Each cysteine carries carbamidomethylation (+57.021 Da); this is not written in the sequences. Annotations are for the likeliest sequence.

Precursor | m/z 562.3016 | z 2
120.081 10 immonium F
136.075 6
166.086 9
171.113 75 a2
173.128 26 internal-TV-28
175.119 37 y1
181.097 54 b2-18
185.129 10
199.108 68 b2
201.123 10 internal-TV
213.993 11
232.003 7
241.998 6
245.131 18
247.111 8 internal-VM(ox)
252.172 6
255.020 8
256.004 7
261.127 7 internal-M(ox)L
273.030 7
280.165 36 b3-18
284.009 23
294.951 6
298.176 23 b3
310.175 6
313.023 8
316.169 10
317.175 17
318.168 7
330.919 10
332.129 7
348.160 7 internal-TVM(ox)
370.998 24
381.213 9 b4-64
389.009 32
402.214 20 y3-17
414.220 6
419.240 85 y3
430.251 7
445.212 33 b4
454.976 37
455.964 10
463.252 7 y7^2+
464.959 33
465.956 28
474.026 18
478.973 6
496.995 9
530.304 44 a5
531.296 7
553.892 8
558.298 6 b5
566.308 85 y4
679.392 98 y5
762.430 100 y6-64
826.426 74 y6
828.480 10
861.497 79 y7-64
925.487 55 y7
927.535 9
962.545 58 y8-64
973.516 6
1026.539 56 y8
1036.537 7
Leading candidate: PTVM(ox)LFPFR
Est. probability: 0.99
Modified residues: oxidation on M4; Formula: C54H82N12O12S; Explained intensity: 72%; Bonds covered: 7 of 8; From protein: TERF1-interacting nuclear factor 2 (TINF2, Q9BSI4); Protein's organism: Homo sapiens

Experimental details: Species: Homo sapiens. The peptides result from digestion with trypsin. Tandem mass spectra were obtained by HCD.